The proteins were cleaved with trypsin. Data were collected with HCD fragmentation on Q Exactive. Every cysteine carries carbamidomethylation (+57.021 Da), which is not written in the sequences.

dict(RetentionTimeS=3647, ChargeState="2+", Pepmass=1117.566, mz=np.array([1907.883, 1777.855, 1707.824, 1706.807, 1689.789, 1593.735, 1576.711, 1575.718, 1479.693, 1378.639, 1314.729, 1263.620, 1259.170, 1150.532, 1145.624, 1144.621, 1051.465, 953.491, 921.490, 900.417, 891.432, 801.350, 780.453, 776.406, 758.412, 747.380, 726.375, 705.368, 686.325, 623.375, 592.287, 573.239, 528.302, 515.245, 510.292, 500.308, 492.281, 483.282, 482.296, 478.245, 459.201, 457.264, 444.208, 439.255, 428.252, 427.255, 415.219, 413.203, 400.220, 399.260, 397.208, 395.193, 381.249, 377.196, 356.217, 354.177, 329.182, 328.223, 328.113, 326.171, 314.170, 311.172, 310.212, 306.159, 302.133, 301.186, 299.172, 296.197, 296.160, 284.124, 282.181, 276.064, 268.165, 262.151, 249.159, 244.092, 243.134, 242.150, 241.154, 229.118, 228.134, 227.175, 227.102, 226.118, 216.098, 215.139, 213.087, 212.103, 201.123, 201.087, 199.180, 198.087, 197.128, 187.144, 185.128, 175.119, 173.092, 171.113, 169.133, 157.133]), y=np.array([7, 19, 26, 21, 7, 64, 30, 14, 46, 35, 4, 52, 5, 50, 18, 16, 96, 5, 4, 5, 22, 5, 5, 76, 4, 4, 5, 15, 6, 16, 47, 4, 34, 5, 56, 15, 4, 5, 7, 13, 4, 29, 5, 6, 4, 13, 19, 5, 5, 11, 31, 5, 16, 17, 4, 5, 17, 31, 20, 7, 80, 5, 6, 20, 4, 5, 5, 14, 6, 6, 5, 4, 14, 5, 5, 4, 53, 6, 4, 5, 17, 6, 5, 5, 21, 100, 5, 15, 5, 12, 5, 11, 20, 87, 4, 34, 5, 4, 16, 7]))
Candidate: TILEALNTDLVCDAINTAMR (prob. 0.70); or TLLEALNTDLVCDAINTAMR (prob. 0.30)
These differ only by I and L, which have the same mass.
Fragment assignments, assuming the first: y1 at 175.119; y2 at 306.159; y3 at 377.196; y4 at 478.245; y5 at 592.287; y6 at 705.368; y7 at 776.406; y8 at 891.432; y9 at 1051.465; y10 at 1150.532; y11 at 1263.620; y12 at 1378.639; y13 at 1479.693; y14 at 1593.735; y15 at 1706.807; y16 at 1777.855; b2 at 215.139; b3 at 328.223; b4 at 457.264; b5 at 528.302; y14-H2O at 1575.718; y14-NH3 at 1576.711; y15-NH3 at 1689.789; b2-H2O at 197.128; b3-H2O at 310.212; b4-H2O at 439.255; b5-H2O at 510.292; b6-H2O at 623.375; b9-H2O at 953.491; a2 at 187.144; a5 at 500.308; int. AL-CO at 157.133; int. TA at 173.092; int. AL at 185.128; int. NT-H2O at 198.087; int. IL-CO at 199.180; int. EA at 201.087; int. DL-CO at 201.123; int. NT at 216.098; int. IL at 227.175; int. LN at 228.134; int. DL at 229.118; int. LE at 243.134; int. CD at 276.064; int. LEA-H2O at 296.160; int. ALN at 299.172; int. LNT-H2O at 311.172; int. LEA at 314.170; int. LNT at 329.182; int. ILE at 356.217; int. ALNT at 400.220; int. ILEA at 427.255; int. LNTD at 444.208; y15 13C at 1707.824